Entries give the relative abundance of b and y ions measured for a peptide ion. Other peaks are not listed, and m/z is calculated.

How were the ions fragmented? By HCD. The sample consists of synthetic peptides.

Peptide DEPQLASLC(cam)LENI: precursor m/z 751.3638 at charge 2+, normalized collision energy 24
132.102 14 y1
245.077 19 b2
246.145 66 y2
375.187 16 y3
470.188 25 b4
488.271 17 y4
583.272 57 b5
648.302 41 y5
654.309 100 b6
741.341 23 b7
761.386 15 y6
848.418 42 y7
854.425 23 b8
919.455 23 y8
1014.456 16 b9
1032.539 8 y9
1127.540 26 b10
1256.583 13 b11

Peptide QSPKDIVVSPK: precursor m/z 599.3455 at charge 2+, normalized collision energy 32
147.113 17 y1
216.098 25 b2
244.166 100 y2
313.151 1 b3
331.198 55 y3
430.266 13 y4
443.274 7 y8++
491.800 86 y9++
529.334 17 y5
535.316 23 y10++
556.273 2 b5
642.419 21 y6
669.357 4 b6
757.445 33 y7
768.425 3 b7
867.493 3 b8
885.540 12 y8
954.525 4 b9
982.593 70 y9
1051.578 2 b10
1069.625 3 y10

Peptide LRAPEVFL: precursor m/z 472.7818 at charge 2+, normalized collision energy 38
132.102 18 y1
270.192 6 b2
279.170 14 y2
284.166 1 b5++
341.230 6 b3
567.325 100 b5
666.393 33 b6
813.462 5 b7

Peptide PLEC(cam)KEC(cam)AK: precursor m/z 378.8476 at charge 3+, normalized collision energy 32
147.113 100 y1
211.144 10 b2
218.150 29 y2
340.187 12 b3
378.181 39 y3
398.178 25 y6++
507.223 42 y4
519.241 10 y8++
635.318 18 y5
795.349 14 y6
924.391 14 y7

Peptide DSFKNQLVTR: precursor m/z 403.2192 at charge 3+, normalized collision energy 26
175.119 13 y1
188.121 1 y3++
203.066 12 b2
276.167 38 y2
360.669 6 b6++
375.235 100 y3
429.761 16 y7++
478.230 2 b4
488.319 21 y4
503.296 39 y8++
546.812 7 y9++
592.273 7 b5
616.378 9 y5
720.331 23 b6
730.421 21 y6
833.415 2 b7
858.516 1 y7

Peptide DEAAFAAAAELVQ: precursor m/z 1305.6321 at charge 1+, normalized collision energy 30
147.076 7 y1
245.077 8 b2
246.145 9 y2
316.114 42 b3
387.151 42 b4
534.219 37 b5
605.257 72 b6
676.294 73 b7
747.331 100 b8
818.368 67 b9
947.411 45 b10

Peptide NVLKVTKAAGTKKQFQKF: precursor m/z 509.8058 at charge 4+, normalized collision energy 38
166.086 100 y1
214.119 23 b2
294.181 29 y2
327.203 5 b3
328.211 2 b6++
413.235 3 y6++
422.240 4 y3
477.282 2 y7++
527.806 2 y8++
527.975 4 y14+++
554.366 3 b5
556.317 9 y9++
569.308 5 y4
570.674 8 y15+++
591.835 12 y10++
608.368 8 y16+++
627.354 17 y11++
691.401 9 y12++
697.367 6 y5
741.925 15 y13++
791.459 13 y14++
825.462 7 y6
855.507 4 y15++
953.557 2 y7
1054.604 2 y8
1111.626 4 y9
1182.663 3 y10
1253.700 3 y11

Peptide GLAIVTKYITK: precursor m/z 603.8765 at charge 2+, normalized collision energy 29
147.113 10 y1
171.113 32 b2
242.150 75 b3
248.160 17 y2
355.234 21 b4
361.245 5 y3
377.229 1 y6++
426.763 11 y7++
454.302 7 b5
483.305 32 y8++
518.824 51 y9++
524.308 14 y4
555.350 3 b6
575.366 4 y10++
652.403 12 y5
683.445 2 b7
753.451 61 y6
846.508 9 b8
852.519 100 y7
959.592 9 b9
965.603 30 y8
1036.640 28 y9
1060.640 4 b10

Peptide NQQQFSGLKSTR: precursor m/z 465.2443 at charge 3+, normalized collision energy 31
175.119 17 y1
243.109 40 b2
246.150 13 y4++
276.167 8 y2
302.692 8 y5++
331.203 27 y6++
363.199 79 y3
371.167 6 b3
374.719 98 y7++
448.253 100 y8++
491.294 60 y4
512.283 73 y9++
559.783 15 b10++
576.312 38 y10++
604.378 12 y5
640.341 4 y11++
661.399 38 y6
748.431 69 y7
895.500 58 y8
1023.558 8 y9